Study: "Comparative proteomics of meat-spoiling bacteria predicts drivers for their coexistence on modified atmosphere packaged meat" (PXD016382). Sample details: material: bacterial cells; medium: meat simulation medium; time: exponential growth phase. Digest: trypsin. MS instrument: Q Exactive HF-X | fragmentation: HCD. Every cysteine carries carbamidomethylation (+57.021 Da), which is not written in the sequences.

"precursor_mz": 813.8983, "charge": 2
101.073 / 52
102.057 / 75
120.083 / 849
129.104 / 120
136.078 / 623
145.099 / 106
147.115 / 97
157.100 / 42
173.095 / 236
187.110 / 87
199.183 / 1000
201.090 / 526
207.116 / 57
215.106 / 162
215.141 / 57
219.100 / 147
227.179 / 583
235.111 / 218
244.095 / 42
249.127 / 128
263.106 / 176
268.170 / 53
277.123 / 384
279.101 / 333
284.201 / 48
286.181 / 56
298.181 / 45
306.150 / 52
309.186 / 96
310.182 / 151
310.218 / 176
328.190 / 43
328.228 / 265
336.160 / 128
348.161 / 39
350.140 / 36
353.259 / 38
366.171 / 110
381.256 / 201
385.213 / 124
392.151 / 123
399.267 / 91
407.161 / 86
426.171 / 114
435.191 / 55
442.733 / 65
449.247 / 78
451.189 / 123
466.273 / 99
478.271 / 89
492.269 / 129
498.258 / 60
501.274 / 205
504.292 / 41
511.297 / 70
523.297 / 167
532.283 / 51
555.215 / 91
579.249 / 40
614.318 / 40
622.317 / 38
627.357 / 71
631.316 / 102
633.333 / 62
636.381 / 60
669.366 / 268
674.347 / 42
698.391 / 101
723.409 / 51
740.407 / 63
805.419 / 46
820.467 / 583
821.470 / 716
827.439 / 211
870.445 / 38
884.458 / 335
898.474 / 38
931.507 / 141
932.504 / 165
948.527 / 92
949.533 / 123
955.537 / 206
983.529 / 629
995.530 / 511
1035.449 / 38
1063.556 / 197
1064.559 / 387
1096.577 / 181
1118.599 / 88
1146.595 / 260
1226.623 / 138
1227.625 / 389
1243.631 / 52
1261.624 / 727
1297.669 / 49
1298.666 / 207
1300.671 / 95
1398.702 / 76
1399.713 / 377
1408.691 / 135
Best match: IIRDEAEGVYDFEA
Est. probability: 0.99
Modified residues: none
Chemical formula: C72H107N17O26
Mass error: +15.2 ppm
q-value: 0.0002
Protein: Cell division ATP-binding protein FtsE (ftsE, A0A1D2LB10)
Peaks accounted for: 102.057 is Imm-E, 120.083 is Imm-F, 136.078 is Imm-Y, 199.183 is a2, 201.090 is y2-H2O, 219.100 is y2, 227.179 is b2, 348.161 is y3-H2O, 366.171 is y3, 392.151 is internal-DFE, 426.171 is internal-YDF, 435.191 is internal-GVYD, 442.733 is b8^2+, 492.269 is b9^2+, 555.215 is internal-YDFE, 627.357 is b5, 631.316 is b11^2+, 698.391 is b6, 827.439 is b7, 884.458 is b8, 955.537 is a9, 983.529 is b9, 1118.599 is a10, 1146.595 is b10, 1261.624 is b11, 1408.691 is b12
Likely interfering peptide: LITAYDQPSLGGVYK, 2+, precursor 812.94. Ions: 147.115 is y1, 310.182 is y2, 328.228 is b3, 399.267 is b4, 466.273 is y4, 523.297 is y5, 636.381 is y6, 723.409 is y7, 805.419 is b7, 820.467 is y8, 948.527 is y9, 1063.556 is y10, 1226.623 is y11, 1297.669 is y12, 1398.702 is y13